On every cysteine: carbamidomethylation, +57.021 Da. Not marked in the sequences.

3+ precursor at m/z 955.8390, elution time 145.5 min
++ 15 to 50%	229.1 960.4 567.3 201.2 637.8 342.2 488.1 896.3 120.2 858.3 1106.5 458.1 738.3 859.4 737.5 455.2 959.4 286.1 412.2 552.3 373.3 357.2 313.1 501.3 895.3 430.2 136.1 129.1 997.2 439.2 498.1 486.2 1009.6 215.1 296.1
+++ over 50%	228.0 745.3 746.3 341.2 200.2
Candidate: GIGEELM[Oxidation]TLSNIVTGVEFTLPLNVFR
ID confidence: 0.90
Other contenders: none close
Modified residues: oxidation on M7; Cleavages seen: 9 of 25; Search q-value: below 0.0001; From protein: Uncharacterized protein (SPN3US_0111, G5DEK4); Residues: 43-68; Order not fixed by the main ion series: G1-G3, L6-L9, S10-I12, V13-E17, P21-R26
Peak identities: 228.0: b3; 745.3: y6; 200.2: a3; 960.4: b9; 637.8: b12^2; 120.2: Imm-F; 858.3: y7; 1106.5: y9; 458.1: a5; 959.4: y8; 373.3: y6^2; 357.2: b4; 486.2: b5

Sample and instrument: Species: Salmonella phage SPN3US. The sample: material: cells; medium: M9CA medium with glucose. Digestion: trypsin. The instrument was Orbitrap Fusion Lumos. Expect fragment mass errors of up to 0.5 m/z.